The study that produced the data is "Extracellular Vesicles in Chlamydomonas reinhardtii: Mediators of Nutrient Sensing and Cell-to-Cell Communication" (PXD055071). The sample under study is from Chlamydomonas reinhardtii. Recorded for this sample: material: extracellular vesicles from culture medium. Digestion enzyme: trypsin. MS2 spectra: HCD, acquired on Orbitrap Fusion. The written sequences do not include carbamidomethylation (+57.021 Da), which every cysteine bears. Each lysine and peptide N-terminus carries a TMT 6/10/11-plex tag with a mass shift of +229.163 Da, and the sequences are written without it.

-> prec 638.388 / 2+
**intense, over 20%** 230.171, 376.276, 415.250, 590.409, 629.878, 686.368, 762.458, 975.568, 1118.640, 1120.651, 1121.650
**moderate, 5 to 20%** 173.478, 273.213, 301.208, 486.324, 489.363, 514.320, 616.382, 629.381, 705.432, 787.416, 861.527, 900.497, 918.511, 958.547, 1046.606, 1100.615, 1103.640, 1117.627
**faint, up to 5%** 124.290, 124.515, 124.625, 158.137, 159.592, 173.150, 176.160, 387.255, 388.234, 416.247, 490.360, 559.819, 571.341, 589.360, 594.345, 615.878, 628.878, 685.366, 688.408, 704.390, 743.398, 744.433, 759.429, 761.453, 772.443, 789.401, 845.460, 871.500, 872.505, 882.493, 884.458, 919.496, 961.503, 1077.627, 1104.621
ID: ANVGDTIK [0.99]
Modified residues: only the fixed ones
Calculated monoisotopic mass: 1274.7600 Da
Intensity explained: 55%
Observed mass: 1274.761 Da
Order not shown by the fragments: none
Fragment matches:
m/z 686.368: b5
m/z 590.409: y3
m/z 230.171: whole tag
m/z 762.458: y5
m/z 376.276: y1
m/z 629.878: precursor-17^2
m/z 415.250: b2
m/z 975.568: y7
m/z 787.416: b6
m/z 301.208: b1
m/z 514.320: b3
m/z 900.497: b7
m/z 861.527: y6
m/z 486.324: a3
m/z 629.381: precursor-18^2
m/z 273.213: a1
m/z 705.432: y4
m/z 489.363: y2
m/z 958.547: y7-17
m/z 872.505: a7
m/z 571.341: b4
m/z 387.255: a2
m/z 882.493: b7-18
m/z 688.408: y4-17